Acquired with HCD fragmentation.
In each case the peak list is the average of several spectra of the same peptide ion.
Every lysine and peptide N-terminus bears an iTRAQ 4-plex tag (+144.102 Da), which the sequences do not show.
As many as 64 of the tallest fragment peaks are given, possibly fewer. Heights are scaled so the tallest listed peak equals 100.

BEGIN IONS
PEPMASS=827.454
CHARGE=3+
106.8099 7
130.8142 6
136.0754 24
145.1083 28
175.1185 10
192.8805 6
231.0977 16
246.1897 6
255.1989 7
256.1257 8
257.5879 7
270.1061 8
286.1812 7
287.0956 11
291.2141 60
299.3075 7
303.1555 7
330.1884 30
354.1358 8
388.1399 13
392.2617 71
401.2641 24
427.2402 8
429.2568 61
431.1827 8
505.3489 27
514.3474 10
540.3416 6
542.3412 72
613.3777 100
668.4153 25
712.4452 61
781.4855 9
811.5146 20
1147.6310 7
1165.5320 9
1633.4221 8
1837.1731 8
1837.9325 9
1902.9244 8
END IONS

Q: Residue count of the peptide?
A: Length: 22 residues.

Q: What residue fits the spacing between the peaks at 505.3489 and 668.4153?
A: A residue mass of 163.0633, that of tyrosine (Y), matches the observed gap of 163.0664.

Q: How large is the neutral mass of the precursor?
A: 2479.340 Da, found by subtracting 1.00728 from the m/z and multiplying the difference by 3.

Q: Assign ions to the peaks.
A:
mz,ion
291.2141,y1 +K
392.2617,y2 +T
505.3489,y3 +L
668.4153,y4 +Y
781.4855,y5 +L
330.1884,b2 +GQ
429.2568,b3 +V
542.3412,b4 +L
613.3777,b5 +A
712.4452,b6 +V
811.5146,b7 +V
401.2641,a3
514.3474,a4
231.0977,internal TE
287.0956,internal GGGD
431.1827,internal ATEE
136.0754,imm(Y)
145.1083,cleaved tag

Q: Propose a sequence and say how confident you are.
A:
#1 GQVLAVVGGGDTATEEALYLTK, 99%

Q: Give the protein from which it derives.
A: NADPH-dependent thioredoxin reductase 3 (NTRC, O22229), residues 229 to 250.